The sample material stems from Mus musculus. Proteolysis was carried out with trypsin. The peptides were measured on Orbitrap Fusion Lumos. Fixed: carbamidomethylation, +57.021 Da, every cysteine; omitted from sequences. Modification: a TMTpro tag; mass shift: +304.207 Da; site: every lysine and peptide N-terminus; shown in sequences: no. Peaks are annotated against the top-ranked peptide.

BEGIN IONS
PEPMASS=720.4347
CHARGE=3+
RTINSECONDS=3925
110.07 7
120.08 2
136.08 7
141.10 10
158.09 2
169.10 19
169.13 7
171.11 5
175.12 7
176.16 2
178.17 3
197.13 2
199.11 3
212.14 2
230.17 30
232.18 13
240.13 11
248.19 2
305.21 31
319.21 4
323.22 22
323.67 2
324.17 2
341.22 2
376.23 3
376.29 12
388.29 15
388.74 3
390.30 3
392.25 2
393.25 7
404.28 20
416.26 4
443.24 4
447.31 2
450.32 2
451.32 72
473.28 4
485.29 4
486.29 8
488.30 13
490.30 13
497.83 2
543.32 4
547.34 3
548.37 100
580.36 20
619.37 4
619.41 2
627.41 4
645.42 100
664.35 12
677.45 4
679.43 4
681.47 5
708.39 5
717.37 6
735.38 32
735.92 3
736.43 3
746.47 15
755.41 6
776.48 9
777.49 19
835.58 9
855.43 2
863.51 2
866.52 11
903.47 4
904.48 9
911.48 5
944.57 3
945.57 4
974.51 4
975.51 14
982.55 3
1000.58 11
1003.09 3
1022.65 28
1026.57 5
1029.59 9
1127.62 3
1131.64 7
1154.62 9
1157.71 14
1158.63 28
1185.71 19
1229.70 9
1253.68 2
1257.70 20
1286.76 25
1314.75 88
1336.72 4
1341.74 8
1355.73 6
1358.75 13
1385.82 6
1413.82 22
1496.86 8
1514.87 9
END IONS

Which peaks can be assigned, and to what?
* 451.32 = y1 +K
* 548.37 = y2 +P
* 645.42 = y3 +P
* 746.47 = y4 +T
* 404.28 = b1 +V
* 447.31 = b3++ +KG
* 1022.65 = b4 +E
* 1185.71 = b5 +Y
* 1314.75 = b6 +E
* 1413.82 = b7 +V
* 1514.87 = b8 +T
* 627.41 = y3-H2O
* 1496.86 = b8-H2O
* 376.29 = a1
* 1157.71 = a5
* 1286.76 = a6
* 1385.82 = a7
* 171.11 = internal-TP-CO
* 199.11 = internal-TP
* 619.37 = internal-KGE
* 136.08 = imm Y
* 305.21 = cleaved tag

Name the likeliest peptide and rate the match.
  VKGEYEVTPPK [0.99]